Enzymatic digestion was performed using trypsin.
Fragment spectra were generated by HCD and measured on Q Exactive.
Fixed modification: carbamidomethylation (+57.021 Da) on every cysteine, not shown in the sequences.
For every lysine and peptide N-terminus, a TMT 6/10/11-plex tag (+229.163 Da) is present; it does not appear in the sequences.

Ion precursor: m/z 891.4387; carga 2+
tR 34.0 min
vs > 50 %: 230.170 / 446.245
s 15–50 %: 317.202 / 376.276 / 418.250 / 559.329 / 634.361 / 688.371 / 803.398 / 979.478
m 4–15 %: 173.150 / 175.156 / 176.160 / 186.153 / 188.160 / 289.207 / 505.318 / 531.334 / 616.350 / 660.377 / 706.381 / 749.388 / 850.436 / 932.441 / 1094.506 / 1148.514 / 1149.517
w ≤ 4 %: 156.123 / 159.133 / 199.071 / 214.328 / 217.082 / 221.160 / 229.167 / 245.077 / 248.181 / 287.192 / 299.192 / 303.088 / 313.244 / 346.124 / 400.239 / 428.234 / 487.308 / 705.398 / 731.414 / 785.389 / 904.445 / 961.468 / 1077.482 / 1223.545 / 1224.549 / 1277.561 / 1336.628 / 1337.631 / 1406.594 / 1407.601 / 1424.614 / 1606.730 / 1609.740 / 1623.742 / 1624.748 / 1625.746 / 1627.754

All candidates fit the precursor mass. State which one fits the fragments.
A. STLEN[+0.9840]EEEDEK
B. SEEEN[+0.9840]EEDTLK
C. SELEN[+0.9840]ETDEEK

SELEN[+0.9840]ETDEEK, choice C.

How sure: 99%
Interpreted peaks:
- 230.170: whole tag
- 446.245: b2
- 803.398: b5
- 376.276: y1
- 634.361: y3
- 688.371: b4
- 317.202: b1
- 559.329: b3
- 979.478: y6
- 418.250: a2
- 505.318: y2
- 289.207: a1
- 531.334: a3
- 1094.506: y7
- 660.377: a4
- 850.436: y5
- 1149.517: b8 iso1
- 932.441: b6
- 1148.514: b8
- 749.388: y4
- 616.350: y3-H2O
- 428.234: b2-H2O
- 961.468: y6-H2O
- 245.077: int. EN[+0.9840]
- 217.082: int. TD
- 1224.549: y8 iso1
- 487.308: y2-H2O
- 785.389: b5-H2O
- 1077.482: y7-NH3
- 1277.561: b9
- 1223.545: y8
- 199.071: int. TD-H2O
- 346.124: int. N[+0.9840]ET
- 1337.631: y9 iso1
- 1336.628: y9
- 1407.601: b10 iso1
- 904.445: a6
- 1406.594: b10